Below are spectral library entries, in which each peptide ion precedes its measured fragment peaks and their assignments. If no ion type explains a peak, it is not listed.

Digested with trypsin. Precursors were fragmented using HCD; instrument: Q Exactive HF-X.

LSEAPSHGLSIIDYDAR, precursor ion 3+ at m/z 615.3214
102.057 | 24 (E immonium)
110.073 | 15 (H immonium)
173.131 | 57 (a2)
175.122 | 14 (y1)
183.115 | 18 (b2-H2O)
201.126 | 48 (b2)
246.160 | 100 (y2)
288.122 | 12 (int SEA)
312.160 | 18 (b3-H2O)
524.252 | 41 (y4)
630.330 | 27 (y11++)
639.282 | 58 (y5)
722.374 | 57 (y13++)
752.366 | 45 (y6)
757.895 | 38 (y14++)
813.408 | 22 (y15-H2O++)
822.412 | 14 (y15++)
865.932 | 49 (y16++)
952.484 | 31 (y8)
1122.596 | 41 (y10)
Estimated probability: 0.99

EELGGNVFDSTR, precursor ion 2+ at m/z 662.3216
102.057 | 23 (a1)
120.083 | 15 (F immonium)
143.120 | 10 (int LG-CO)
171.115 | 18 (int LG)
175.121 | 35 (y1)
229.096 | 9 (int GGN)
231.101 | 39 (a2)
241.085 | 29 (b2-H2O)
243.137 | 8 (int EL)
259.096 | 67 (b2)
342.181 | 11 (int LGGN)
354.171 | 18 (b3-H2O)
363.203 | 33 (y3)
411.195 | 10 (b4-H2O)
478.231 | 31 (y4)
533.278 | 8 (y10++)
625.302 | 83 (y5)
681.328 | 10 (b7-H2O)
724.372 | 39 (y6)
838.416 | 20 (y7)
895.438 | 33 (y8)
935.438 | 11 (y9-NH3)
952.461 | 100 (y9)
1065.545 | 40 (y10)
Estimated probability: 0.99